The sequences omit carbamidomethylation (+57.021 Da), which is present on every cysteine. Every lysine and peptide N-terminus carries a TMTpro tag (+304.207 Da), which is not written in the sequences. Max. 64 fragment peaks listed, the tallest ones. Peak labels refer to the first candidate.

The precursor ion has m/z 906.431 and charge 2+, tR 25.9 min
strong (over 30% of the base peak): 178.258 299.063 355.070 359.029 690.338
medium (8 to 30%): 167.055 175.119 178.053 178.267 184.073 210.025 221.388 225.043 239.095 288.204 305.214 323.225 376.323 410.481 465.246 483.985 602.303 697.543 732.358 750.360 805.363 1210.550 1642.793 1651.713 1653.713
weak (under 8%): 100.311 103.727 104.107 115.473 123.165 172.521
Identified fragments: y1+ +R at 175.119; y5+ at 690.338; y6+ +D at 805.363; y9+ +YIE at 1210.550; b1+ +C at 465.246; b2+ +H at 602.303; cleaved tag at 305.214
Peptide call: CHYIEDNCLQR - high
Mods: only the fixed ones; Theoretical neutral mass: 1810.8415 Da; Cleavages seen: 5 of 10; From protein: ATP synthase subunit s, mitochondrial (Dmac2l, Q9CRA7); Order taken from the database: Y3-E5, N7-Q10

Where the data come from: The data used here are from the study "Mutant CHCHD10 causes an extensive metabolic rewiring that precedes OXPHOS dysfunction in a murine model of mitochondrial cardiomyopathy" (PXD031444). Species: Mus musculus. Conditions of this sample: material: heart. The enzyme used for digestion was trypsin. Fragmentation: HCD; instrument: Orbitrap Fusion Lumos.